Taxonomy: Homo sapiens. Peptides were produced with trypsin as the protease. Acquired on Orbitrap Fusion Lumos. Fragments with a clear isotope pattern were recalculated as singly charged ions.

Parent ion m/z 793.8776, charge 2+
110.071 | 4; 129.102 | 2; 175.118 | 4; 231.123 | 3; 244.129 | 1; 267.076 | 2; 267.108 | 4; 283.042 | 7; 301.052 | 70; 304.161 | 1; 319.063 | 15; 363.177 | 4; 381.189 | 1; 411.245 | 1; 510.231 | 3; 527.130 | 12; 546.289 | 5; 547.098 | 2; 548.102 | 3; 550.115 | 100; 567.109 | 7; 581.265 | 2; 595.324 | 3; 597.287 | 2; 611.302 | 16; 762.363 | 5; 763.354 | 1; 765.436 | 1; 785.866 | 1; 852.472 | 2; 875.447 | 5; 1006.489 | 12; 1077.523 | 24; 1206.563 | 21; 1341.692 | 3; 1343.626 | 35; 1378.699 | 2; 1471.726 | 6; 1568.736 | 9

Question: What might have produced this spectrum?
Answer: N[Deamidated]KHEAMITDLEER
Confidence in the match: near certain

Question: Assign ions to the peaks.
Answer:
175.12 → y1
304.16 → y2
546.29 → y4
762.36 → y6
875.45 → y7
1006.49 → y8
1077.52 → y9
1206.56 → y10
1343.63 → y11
1471.73 → y12
244.13 → b2
381.19 → b3
510.23 → b4
581.27 → b5
363.18 → b3-H2O
110.07 → imm(H)

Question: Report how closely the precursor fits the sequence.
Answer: The m/z calculates to 793.8776, so the error is 0.0 ppm.

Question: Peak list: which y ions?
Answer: y1, y2, y4, y6, y7, y8, y9, y10, y11 and y12.

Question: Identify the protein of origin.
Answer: Myosin-9 (MYH9, P35579), residues 1023 to 1035.

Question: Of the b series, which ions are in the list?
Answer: b2, b3, b4 and b5.